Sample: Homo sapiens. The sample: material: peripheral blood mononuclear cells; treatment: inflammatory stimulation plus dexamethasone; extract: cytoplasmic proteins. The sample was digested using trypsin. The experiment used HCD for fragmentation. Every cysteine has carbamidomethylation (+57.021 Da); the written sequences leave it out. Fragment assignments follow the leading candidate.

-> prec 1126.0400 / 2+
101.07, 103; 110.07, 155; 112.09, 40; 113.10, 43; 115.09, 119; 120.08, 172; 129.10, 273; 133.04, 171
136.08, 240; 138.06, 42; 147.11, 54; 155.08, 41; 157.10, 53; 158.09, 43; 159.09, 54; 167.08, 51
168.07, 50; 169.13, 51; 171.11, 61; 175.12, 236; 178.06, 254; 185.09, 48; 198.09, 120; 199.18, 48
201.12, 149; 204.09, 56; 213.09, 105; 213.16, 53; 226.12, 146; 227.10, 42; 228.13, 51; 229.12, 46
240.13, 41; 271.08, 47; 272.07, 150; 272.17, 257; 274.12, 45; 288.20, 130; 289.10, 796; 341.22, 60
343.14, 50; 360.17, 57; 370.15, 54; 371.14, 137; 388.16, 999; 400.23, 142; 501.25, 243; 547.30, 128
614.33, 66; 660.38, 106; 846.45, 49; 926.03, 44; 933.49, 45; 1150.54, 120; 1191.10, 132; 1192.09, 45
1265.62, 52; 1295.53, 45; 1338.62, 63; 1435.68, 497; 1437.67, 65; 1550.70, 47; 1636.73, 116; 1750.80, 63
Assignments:
ion	m/z
imm Q	101.07
imm R-NH3	112.09
imm F	120.08
a1	133.04
y1-NH3	158.09
imm W	159.09
y1	175.12
internal N[Deamidated]P-CO	185.09
internal LS	201.12
internal N[Deamidated]P	213.09
internal VL	213.16
internal QP	226.12
internal QV	228.13
b2-H2O	271.08
b2-NH3	272.07
y2	272.17
b2	289.10
internal QVL	341.22
a3	360.17
b3-H2O	370.15
b3-NH3	371.14
b3	388.16
y3	400.23
b4	501.25
y4	547.30
b5	614.33
y5	660.38
y6	846.45
y7	933.49
y9	1150.54
y11	1338.62
y12	1435.68
y13	1550.70
y15	1750.80
Proposed peptide: CQVLLSN[Deamidated]PTSGCSWLFQPR (confidence 90%) or CQVLLSNPTSGCSWLFQPR via the M+1 peak (confidence 10%)
Deamidation and a 13C precursor both add about 1 Da.
Modified residues: deamidation on N7
Molecular formula: C98H151N27O30S2
Monoisotopic mass: 2250.0562 Da
Share of listed intensity explained: 68%
Residues whose order the peaks leave open: C1-Q2, T9-S10, G11-C12